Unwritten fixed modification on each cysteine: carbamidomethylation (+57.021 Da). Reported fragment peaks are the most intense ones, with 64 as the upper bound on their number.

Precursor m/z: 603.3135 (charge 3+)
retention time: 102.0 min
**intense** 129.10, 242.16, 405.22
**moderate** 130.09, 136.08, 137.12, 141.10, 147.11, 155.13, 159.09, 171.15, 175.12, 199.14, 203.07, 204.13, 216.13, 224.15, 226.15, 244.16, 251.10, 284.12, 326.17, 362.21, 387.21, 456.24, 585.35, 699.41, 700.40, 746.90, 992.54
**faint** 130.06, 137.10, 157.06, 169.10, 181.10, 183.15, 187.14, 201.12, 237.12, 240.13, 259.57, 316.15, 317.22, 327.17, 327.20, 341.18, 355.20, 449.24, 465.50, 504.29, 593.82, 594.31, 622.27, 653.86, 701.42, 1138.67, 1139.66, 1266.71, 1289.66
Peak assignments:
* 129.10 = y1-H2O
* 130.09 = y1-NH3
* 136.08 = immonium Y
* 147.11 = y1
* 159.09 = immonium W
* 203.07 = b2
* 204.13 = y2
* 316.15 = b3
* 317.22 = y3
* 653.86 = y12++
* 746.90 = y13++
* 992.54 = y9
* 1289.66 = y12-NH3
Sequences that fit:
#1 SDLWGEKPNTSYIIGK: 0.90
Mods: none
Theoretical neutral mass: 1806.9152 Da
Precursor error: +1.9 ppm
Explained intensity: 35%
Cleavages seen: 7 of 15
Observed mass: 1806.919 Da
Termini: one end was not made by the enzyme
Residues whose order the peaks leave open: S1-D2, G5-K7, P8-I13

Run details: The proteins were cleaved with trypsin. Tandem mass spectra were obtained on Q Exactive Plus.